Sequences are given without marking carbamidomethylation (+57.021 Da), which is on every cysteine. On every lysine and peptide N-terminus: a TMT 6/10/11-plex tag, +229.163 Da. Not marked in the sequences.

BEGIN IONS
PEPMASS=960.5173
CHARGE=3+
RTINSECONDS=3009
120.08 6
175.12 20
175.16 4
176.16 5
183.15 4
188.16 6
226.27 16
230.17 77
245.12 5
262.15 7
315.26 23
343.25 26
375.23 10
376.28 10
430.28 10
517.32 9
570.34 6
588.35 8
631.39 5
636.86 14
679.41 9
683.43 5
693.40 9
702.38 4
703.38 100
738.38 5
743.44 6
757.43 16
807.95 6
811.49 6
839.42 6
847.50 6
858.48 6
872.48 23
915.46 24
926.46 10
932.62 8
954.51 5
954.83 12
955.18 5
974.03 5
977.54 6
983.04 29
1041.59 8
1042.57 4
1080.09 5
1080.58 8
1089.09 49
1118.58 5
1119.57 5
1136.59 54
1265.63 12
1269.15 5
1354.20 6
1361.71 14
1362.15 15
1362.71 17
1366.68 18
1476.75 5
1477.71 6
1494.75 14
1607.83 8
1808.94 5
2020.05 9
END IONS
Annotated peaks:
imm(F) 120.08
y1 175.12
whole tag 230.17
y2-NH3 245.12
y2 262.15
a1 315.26
b1 343.25
y3 375.23
b2 430.28
b3 517.32
b4-H2O 570.34
b4 588.35
b8^2 636.86
PDKL internal 683.43
b9^2 693.40
b5 703.38
y6 738.38
b10^2 757.43
b11^2 807.95
PDKLQ internal 811.49
y7 839.42
b12^2 872.48
b7 915.46
y8 926.46
prec-H2O^3 954.51
prec-NH3^3 954.83
y15-H2O^2 974.03
b14^2 977.54
y15^2 983.04
y17-H2O^2 1080.09
y17-NH3^2 1080.58
y17^2 1089.09
y10-H2O 1118.58
y10-NH3 1119.57
y10 1136.59
y11 1265.63
y21^2 1269.15
y12 1366.68
y13-NH3 1477.71
y13 1494.75
y14 1607.83
Sequence: ISSADPDKLQTEPLSTSFEISR
Chance of being right: 99%
Also possible: none
Calculated mass: 2878.5330 Da
Precursor mass error: -1.0 ppm
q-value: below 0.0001
From protein: Kinesin-like protein KIF20B (KIF20B, Q96Q89)
Measured neutral mass: 2878.530 Da

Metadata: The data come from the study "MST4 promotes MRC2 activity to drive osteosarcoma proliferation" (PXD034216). The sample comes from Homo sapiens. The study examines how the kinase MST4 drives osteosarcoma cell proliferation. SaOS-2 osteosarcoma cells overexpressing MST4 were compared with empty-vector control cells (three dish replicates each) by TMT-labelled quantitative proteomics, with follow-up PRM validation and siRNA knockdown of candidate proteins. Sample details: strain: SaOS-2; material: osteosarcoma cells; tmt mix: MST4 overexpression and empty vector control, three replicates each. The digest was prepared with trypsin. For these measurements the instrument was Orbitrap Fusion and fragmentation was done by HCD.